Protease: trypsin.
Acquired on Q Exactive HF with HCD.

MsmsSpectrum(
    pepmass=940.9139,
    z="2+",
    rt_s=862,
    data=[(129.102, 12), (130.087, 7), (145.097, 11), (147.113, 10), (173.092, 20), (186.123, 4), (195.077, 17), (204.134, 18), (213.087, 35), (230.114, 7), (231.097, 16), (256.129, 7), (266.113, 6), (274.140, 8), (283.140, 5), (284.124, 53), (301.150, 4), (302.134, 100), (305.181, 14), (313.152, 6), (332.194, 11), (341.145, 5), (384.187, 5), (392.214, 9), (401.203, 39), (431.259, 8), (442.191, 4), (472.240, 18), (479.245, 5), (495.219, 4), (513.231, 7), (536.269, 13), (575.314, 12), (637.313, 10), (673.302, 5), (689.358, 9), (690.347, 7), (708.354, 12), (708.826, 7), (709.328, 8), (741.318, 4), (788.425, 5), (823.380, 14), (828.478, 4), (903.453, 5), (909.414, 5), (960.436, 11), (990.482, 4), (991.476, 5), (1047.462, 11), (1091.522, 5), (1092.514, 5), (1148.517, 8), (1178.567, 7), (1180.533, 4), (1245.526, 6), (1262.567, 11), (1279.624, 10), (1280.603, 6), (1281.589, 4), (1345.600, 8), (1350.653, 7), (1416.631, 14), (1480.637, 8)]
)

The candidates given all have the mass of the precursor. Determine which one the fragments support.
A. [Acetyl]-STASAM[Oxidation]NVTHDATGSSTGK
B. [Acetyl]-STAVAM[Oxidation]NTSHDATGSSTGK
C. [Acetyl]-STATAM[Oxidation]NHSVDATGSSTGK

B: [Acetyl]-STAVAM[Oxidation]NTSHDATGSSTGK.

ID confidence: confident, 99%
What each peak is: 129.10: y1-H2O; 130.09: y1-NH3; 145.10: int(TA-CO); 147.11: y1; 173.09: int(TA); 186.12: y2-H2O; 204.13: y2; 213.09: b2-H2O; 230.11: int(ATG); 231.10: b2; 274.14: a3; 284.12: b3-H2O; 302.13: b3; 305.18: y3; 392.21: y4; 401.20: b4; 472.24: b5; 479.25: y5; 536.27: y6; 637.31: y7; 690.35: y8-H2O; 708.35: y8; 823.38: y9; 960.44: y10; 1047.46: y11; 1148.52: y12; 1245.53: y13-NH3; 1262.57: y13; 1345.60: y14-CH4SO; 1416.63: y15-CH4SO; 1480.64: y15